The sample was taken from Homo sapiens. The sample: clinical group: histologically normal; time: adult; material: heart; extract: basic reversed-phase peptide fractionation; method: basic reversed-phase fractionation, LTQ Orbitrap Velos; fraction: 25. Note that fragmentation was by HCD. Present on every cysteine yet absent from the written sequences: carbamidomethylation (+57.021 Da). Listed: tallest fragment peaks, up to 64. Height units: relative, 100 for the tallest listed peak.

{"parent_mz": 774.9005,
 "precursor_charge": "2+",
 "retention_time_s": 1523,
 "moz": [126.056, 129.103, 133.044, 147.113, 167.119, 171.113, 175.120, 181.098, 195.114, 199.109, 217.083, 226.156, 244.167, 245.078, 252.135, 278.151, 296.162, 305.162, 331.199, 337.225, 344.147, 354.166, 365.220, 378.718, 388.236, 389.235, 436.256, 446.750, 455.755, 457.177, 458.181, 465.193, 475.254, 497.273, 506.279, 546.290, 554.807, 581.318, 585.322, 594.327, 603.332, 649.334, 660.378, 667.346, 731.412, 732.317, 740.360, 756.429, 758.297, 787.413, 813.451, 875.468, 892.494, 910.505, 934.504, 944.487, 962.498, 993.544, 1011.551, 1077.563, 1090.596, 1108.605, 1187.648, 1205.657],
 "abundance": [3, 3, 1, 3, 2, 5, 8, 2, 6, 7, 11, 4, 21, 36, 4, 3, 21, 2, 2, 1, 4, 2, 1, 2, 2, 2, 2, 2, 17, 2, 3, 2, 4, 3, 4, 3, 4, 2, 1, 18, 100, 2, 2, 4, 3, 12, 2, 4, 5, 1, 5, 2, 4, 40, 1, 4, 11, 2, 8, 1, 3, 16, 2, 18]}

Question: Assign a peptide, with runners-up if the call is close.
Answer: DEVPPTPGPIASGSPK
Probability: 0.99

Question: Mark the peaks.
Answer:
- y13++, 603.332
- y10, 910.505
- b2, 245.078
- y2, 244.167
- int(PPT), 296.162
- y13, 1205.657
- y13-H2O++, 594.327
- y10++, 455.755
- y12, 1108.605
- a2, 217.083
- y11, 1011.551
- int(PT), 199.109
- int(PP), 195.114
- y9, 813.451
- int(PT-CO), 171.113
- y2-H2O, 226.156
- y10-H2O, 892.494
- y8, 756.429
- y12++, 554.807
- int(PGP), 252.135
- y11++, 506.279
- b3, 344.147
- y5, 475.254
- y1-H2O, 129.103
- y11-H2O++, 497.273
- y6, 546.290
- int(PPT-H2O), 278.151
- y1, 147.113
- y12-H2O, 1090.596
- int(PGPIA), 436.256
- y8++, 378.718
- y10-H2O++, 446.750
- int(PP-CO), 167.119
- y13-H2O, 1187.648
- y11-H2O, 993.544
- int(PT-H2O), 181.098
- y3, 331.199
- int(PGPI), 365.220

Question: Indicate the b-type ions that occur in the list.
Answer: b2 and b3.

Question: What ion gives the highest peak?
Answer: At m/z 603.332 the ion is y13++, which denotes the last 13 residues (PPTPGPIASGSPK), charge 2+.

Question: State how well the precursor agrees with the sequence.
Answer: The theoretical value, m/z 774.8988, yields a relative error of +2.1 ppm.